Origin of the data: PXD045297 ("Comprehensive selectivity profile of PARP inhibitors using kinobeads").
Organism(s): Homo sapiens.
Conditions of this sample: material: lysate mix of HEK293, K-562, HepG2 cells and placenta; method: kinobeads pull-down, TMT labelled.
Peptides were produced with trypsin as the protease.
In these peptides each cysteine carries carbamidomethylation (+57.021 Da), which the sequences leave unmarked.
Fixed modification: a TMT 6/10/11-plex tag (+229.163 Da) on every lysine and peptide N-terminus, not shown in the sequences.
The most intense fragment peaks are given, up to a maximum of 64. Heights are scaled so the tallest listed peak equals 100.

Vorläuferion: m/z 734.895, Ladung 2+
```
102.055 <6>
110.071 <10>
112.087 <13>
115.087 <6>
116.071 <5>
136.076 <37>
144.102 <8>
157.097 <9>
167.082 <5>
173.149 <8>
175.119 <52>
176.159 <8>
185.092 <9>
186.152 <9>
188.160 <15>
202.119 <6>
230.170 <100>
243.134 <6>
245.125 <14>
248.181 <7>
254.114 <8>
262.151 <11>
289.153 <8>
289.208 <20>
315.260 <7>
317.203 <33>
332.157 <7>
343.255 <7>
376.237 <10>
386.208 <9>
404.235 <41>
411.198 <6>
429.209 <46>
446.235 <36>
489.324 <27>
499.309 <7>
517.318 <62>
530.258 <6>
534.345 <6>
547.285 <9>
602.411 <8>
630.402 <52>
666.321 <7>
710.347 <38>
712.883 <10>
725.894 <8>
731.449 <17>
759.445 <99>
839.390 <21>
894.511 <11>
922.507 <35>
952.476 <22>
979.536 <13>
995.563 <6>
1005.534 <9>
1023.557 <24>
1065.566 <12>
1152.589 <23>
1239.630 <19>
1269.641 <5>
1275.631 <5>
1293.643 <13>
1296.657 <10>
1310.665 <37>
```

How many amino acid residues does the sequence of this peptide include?
11 residues.

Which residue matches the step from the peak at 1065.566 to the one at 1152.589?
The peaks are 87.023 apart, matching serine (S) with residue mass 87.032.

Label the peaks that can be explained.
175.119 is y1+ +R | 262.151 is y2+ +S | 446.235 is y4+ +PS | 547.285 is y5+ +T | 710.347 is y6+ +Y | 839.390 is y7+ +E | 952.476 is y8+ +L | 1065.566 is y9+ +L | 1152.589 is y10+ +S | 317.203 is b1+ +S | 404.235 is b2+ +S | 517.318 is b3+ +L | 630.402 is b4+ +L | 759.445 is b5+ +E | 922.507 is b6+ +Y | 1023.557 is b7+ +T | 245.125 is y2-NH3+ | 332.157 is y3-NH3+ | 429.209 is y4-NH3+ | 530.258 is y5-NH3+ | 499.309 is b3-H2O+ | 289.208 is a1+ | 376.237 is a2+ | 489.324 is a3+ | 602.411 is a4+ | 731.449 is a5+ | 894.511 is a6+ | 995.563 is a7+ | 725.894 is prec-H2O++ | 157.097 is internal PS-CO | 167.082 is internal PS-H2O | 185.092 is internal PS | 243.134 is internal LE | 102.055 is E immonium | 112.087 is R-NH3 immonium | 136.076 is Y immonium | 230.170 is tag ion

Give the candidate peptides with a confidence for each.
SSLLEYTPSSR
Confidence: almost certain
Could also be: nothing close